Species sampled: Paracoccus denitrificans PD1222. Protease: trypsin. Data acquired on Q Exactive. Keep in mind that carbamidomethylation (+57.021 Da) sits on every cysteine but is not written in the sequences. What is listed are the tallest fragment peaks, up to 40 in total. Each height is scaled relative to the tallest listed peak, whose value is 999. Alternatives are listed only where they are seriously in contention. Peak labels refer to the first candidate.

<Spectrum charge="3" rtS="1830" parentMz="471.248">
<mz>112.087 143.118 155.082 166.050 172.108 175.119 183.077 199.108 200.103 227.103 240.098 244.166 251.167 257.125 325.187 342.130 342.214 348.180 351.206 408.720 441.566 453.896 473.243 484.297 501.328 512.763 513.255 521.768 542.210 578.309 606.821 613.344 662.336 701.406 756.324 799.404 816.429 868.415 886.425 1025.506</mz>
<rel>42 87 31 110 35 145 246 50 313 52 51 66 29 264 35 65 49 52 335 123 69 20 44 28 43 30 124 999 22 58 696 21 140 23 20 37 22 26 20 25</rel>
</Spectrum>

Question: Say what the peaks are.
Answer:
175.119,y1
501.328,y4
251.167,y4++
701.406,y6
351.206,y6++
816.429,y7
408.720,y7++
473.243,y8++
521.768,y9++
578.309,y10++
606.821,y11++
200.103,b2
257.125,b3
484.297,y4-NH3
613.344,y5-NH3
799.404,y7-NH3
1025.506,y9-NH3
512.763,y9-H2O++
513.255,y9-NH3++
662.336,y12-NH3++
183.077,b2-NH3
240.098,b3-NH3
172.108,a2
199.108,int(PE-CO)
227.103,int(PE)
342.130,int(PED)
542.210,int(PEDAE)
112.087,immonium R-NH3

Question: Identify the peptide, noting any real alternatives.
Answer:
* AQGLPEDAEGLRR	0.99

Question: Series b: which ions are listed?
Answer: b2 and b3.

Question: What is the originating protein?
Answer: Carbamoyl phosphate synthase large chain (carB, A1B380), residues 489 to 501.

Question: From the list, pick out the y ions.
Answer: y1, y4, y6, y7, y8, y9, y10 and y11.